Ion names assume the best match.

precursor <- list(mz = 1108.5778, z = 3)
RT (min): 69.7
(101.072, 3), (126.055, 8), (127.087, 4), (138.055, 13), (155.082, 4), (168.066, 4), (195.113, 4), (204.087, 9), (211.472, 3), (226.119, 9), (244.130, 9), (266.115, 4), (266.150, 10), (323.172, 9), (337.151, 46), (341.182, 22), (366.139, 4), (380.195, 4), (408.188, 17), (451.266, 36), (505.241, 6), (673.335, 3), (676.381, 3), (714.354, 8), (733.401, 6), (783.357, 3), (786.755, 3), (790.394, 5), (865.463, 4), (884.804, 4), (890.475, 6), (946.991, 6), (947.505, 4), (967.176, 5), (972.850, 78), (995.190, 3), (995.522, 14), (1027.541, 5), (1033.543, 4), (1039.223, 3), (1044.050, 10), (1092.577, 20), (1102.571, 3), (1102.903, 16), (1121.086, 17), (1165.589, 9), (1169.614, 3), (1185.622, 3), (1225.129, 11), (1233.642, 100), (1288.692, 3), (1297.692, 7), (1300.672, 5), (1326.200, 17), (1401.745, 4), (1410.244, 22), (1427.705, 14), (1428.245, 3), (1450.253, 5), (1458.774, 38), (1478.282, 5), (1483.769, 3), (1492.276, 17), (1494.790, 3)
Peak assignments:
  244.130 y2
  341.182 y3
  1300.672 y12
  946.991 y18++
  995.522 y19++
  1044.050 y20++
  1092.577 y21++
  1121.086 y22++
  1233.642 y24++
  1297.692 y25++
  1326.200 y26++
  1410.244 y28++
  1458.774 y29++
  337.151 b3
  408.188 b4
  505.241 b5
  673.335 b7
  1428.245 b29++
  1492.276 b30++
  226.119 y2-H2O
  323.172 y3-H2O
  1225.129 y24-NH3++
  1450.253 y29-NH3++
  1483.769 b30-NH3++
  380.195 a4
  1102.571 precursor-H2O+++
  1102.903 precursor-NH3+++
  127.087 GP-CO internal
  155.082 GP internal
  195.113 PP internal
  266.150 APP internal
  451.266 PPAGK internal
  101.072 imm Q
Sequence: [Gln->pyro-Glu]-QPQAPPAGKPQGPPPPPQGGRPPRPAQGQQPPQ
Confidence: very likely
Close rivals: n/a
Mods: cyclisation to pyroglutamate on the N-terminus | Precursor error: +1.3 ppm | Cleavages seen: 15 of 32 | Taxon: Homo sapiens | Neutral mass: 3322.712 Da

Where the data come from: The sample was prepared from Homo sapiens. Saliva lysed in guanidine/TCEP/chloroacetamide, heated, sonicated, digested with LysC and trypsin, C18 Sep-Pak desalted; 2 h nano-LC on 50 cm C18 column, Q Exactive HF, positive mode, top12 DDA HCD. Conditions of this sample: material: stimulated saliva; extract: LysC and trypsin digest; method: nano-LC C18 reversed phase, Q Exactive HF, top12 DDA HCD. Precursor fragmentation: HCD.